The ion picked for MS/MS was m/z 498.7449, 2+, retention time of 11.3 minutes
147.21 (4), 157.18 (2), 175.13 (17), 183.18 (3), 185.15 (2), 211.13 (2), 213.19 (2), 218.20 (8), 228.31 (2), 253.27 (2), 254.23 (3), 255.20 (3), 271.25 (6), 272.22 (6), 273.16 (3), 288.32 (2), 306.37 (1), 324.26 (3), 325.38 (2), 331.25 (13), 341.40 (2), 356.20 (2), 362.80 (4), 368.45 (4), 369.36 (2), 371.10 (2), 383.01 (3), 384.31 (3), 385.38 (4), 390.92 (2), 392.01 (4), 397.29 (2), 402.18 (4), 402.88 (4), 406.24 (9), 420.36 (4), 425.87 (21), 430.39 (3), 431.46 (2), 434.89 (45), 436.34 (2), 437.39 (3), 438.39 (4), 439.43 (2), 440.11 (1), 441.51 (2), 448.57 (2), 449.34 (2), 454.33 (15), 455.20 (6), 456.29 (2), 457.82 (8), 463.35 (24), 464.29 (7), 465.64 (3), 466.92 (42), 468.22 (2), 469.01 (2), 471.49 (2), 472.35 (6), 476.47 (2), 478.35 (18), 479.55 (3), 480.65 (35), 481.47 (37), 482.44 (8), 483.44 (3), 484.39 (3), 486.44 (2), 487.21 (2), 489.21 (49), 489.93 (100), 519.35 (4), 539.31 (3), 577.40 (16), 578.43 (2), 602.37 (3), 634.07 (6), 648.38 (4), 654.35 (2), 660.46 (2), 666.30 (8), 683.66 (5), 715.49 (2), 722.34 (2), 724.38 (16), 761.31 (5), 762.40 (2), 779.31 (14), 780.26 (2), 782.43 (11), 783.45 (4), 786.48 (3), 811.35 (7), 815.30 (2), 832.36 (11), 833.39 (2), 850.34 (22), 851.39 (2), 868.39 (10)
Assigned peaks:
147.21: y(1)
218.20: y(2)
331.25: y(3)
478.35: y(4)
577.40: y(5)
724.38: y(6)
811.35: y(7)
406.24: y(7) 2+
868.39: y(8)
434.89: y(8) 2+
463.35: y(9) 2+
273.16: b(4)
519.35: b(6)
666.30: b(7)
779.31: b(8)
850.34: b(9)
425.87: y(8)-H2O 2+
454.33: y(9)-H2O 2+
255.20: b(4)-H2O
402.18: b(5)-H2O
761.31: b(8)-H2O
832.36: b(9)-H2O
489.93: prec-H2O 2+
479.55: y(4) 13C
578.43: y(5) 13C
762.40: b(8)-H2O 13C
780.26: b(8) 13C
833.39: b(9)-H2O 13C
First choice: AGGSM[Oxidation]VM[Oxidation]LAK
Probability: 99%
Explained intensity: 50%
Bonds covered: 9 of 9
Measured neutral mass: 995.475 Da
Order not shown by the fragments: none

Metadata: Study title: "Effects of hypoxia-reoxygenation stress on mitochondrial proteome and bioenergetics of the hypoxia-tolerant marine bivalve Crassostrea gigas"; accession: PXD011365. Sample from Magallana gigas. Sample conditions: material: gill mitochondria. Enzymatic digestion was performed using trypsin. The method of fragmentation was CID. Fragment tolerance: 0.5 m/z.